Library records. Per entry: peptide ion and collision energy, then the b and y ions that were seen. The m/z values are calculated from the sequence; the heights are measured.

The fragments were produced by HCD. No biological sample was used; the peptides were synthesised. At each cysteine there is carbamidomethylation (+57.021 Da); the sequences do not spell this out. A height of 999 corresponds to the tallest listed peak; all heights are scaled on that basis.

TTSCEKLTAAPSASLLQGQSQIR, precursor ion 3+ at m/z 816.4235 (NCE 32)
175.119	136	y1
203.103	48	b2
288.203	71	y2
408.720	15	y7++
416.262	38	y3
450.165	13	b4
461.221	10	b8++
465.262	13	y8++
496.740	12	b9++
503.294	133	y4
532.258	29	b10++
579.208	26	b5
580.784	14	b11++
624.300	34	b12++
631.352	75	y5
659.819	16	b13++
688.374	593	y6
692.881	42	y13++
703.335	43	b14++
707.303	22	b6
816.419	999	b16++
816.432	999	y7
820.387	60	b7
921.435	54	b8
929.516	445	y8
992.472	83	b9
1042.600	86	y9
1063.509	323	b10
1129.632	99	y10
1200.670	20	y11
1287.702	32	y12
1384.754	47	y13
1405.663	29	b14

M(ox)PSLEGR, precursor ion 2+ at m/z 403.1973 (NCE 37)
175.119	851	y1
232.140	999	y2
245.095	48	b2
329.680	72	y6++
361.183	519	y3
474.267	346	y4
561.299	823	y5
658.352	465	y6

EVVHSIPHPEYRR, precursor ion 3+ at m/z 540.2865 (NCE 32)
175.119	200	y1
229.118	250	b2
247.645	83	y3++
328.187	18	b3
360.693	525	y5++
429.222	46	y6++
450.240	22	b8++
465.246	69	b4
477.749	396	y7++
494.283	52	y3
534.291	880	y8++
552.278	37	b5
563.288	8	b10++
577.807	999	y9++
623.326	19	y4
646.336	846	y10++
665.362	50	b6
695.871	438	y11++
720.379	199	y5
722.870	17	b12++
745.405	20	y12++
762.414	15	b7
857.438	15	y6
899.473	23	b8
954.490	58	y7
1125.569	6	b10
1154.607	6	y9

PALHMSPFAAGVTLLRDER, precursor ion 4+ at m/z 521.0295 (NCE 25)
169.097	51	b2
175.119	68	y1
275.644	72	b5++
304.162	390	y2
319.160	416	b6++
367.686	230	b7++
377.216	70	y10+++
400.895	42	y11+++
401.233	51	y6++
419.240	158	b4
441.221	268	b8++
451.756	99	y7++
476.739	363	b9++
482.268	909	y13+++
501.291	141	y8++
511.279	87	y14+++
512.258	217	b10++
529.801	752	y9++
540.768	50	b11++
550.281	63	b5
565.320	808	y10++
593.319	41	b17+++
600.838	999	y11++
637.313	333	b6
662.019	63	y18+++
674.373	294	y12++
722.899	628	y13++
766.415	90	y14++
881.434	101	b8
952.471	70	b9

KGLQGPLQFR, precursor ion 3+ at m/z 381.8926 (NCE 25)
161.597	8	y2++
175.119	95	y1
186.124	9	b2
214.137	76	b4++
225.627	22	y3++
242.648	40	b5++
291.174	74	b6++
299.208	44	b3
322.187	389	y2
330.695	240	y5++
347.716	6	b7++
359.206	48	y6++
423.235	3	y7++
427.266	42	b4
450.246	999	y3
484.288	905	b5
563.330	475	y4
581.341	65	b6
660.383	145	y5
694.425	106	b7
717.404	81	y6
822.483	3	b8

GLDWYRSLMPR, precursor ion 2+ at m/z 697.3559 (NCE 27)
175.119	114	y1
272.172	89	y2
554.790	999	y8++
603.328	45	y5
668.845	217	y10++
791.383	33	b6
991.500	47	b8
1122.540	171	b9
1219.593	50	b10